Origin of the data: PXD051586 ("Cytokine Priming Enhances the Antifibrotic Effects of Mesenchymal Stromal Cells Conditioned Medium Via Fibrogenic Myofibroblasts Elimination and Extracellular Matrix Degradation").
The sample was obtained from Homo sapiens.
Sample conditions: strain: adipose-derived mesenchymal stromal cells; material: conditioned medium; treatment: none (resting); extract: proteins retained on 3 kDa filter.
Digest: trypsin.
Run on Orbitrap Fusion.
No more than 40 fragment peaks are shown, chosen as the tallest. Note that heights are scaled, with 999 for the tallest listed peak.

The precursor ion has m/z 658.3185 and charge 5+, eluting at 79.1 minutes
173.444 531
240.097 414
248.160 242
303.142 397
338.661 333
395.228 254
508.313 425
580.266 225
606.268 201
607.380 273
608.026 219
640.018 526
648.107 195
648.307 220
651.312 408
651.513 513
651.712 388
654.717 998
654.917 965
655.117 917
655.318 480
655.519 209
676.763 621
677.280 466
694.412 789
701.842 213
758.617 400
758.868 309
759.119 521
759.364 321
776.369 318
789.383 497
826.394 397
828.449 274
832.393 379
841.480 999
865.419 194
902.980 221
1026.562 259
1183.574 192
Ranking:
1. QQTQHAVEGDC[+58.0055]DIHVLK[+58.0055]QDGQFSVLFTK (prob. 0.35)
Neutral mass: 3286.556 Da
Ions assigned:
173.444 531 unknown
240.097 414 b2-NH3
248.160 242 y2
303.142 397 b5-H2O²⁺
338.661 333 b6-H2O²⁺
395.228 254 y3
508.313 425 y4
580.266 225 unknown
606.268 201 b5-NH3
607.380 273 y5
608.026 219 unknown
640.018 526 y16³⁺
648.107 195 unknown
648.307 220 unknown
651.312 408 unknown
651.513 513 unknown
651.712 388 unknown
654.717 998 p-H2O⁵⁺
654.917 965 p-NH3⁵⁺
655.117 917 p-NH3⁵⁺ 13C
655.318 480 p-NH3⁵⁺ 13C2
655.519 209 p-NH3⁵⁺ 13C3
676.763 621 b12-H2O²⁺
677.280 466 unknown
694.412 789 y6
701.842 213 unknown
758.617 400 unknown
758.868 309 unknown
759.119 521 unknown
759.364 321 unknown
776.369 318 b7-NH3
789.383 497 y20³⁺
826.394 397 unknown
828.449 274 unknown
832.393 379 y21³⁺
841.480 999 y7
865.419 194 y22³⁺
902.980 221 y15²⁺
1026.562 259 y9
1183.574 192 y20²⁺